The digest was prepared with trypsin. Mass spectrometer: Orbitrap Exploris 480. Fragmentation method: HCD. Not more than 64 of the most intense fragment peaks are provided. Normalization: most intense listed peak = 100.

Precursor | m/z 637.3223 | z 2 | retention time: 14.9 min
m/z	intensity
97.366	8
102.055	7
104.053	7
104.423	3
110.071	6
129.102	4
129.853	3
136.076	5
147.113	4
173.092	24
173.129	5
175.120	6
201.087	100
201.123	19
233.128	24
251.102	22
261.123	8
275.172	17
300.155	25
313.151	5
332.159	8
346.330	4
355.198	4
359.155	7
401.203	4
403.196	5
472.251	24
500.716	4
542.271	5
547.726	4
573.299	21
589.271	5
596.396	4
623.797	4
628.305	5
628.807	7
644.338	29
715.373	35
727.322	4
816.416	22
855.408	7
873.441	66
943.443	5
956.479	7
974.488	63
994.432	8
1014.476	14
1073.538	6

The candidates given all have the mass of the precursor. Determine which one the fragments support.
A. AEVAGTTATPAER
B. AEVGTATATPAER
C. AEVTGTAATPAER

(C)
Matched b and y ion counts: 8 for A, 9 for B and 11 for C.

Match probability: 99%
Fragment assignments: y1 (175.120), y4 (472.251), y5 (573.299), y6 (644.338), y7 (715.373), y8 (816.416), y9 (873.441), y10 (974.488), b2 (201.087), b3 (300.155), b4 (401.203), y10-H2O (956.479), a2 (173.092), prec-NH3++ (628.807), int VT-CO (173.129), int VT (201.123), E immonium (102.055)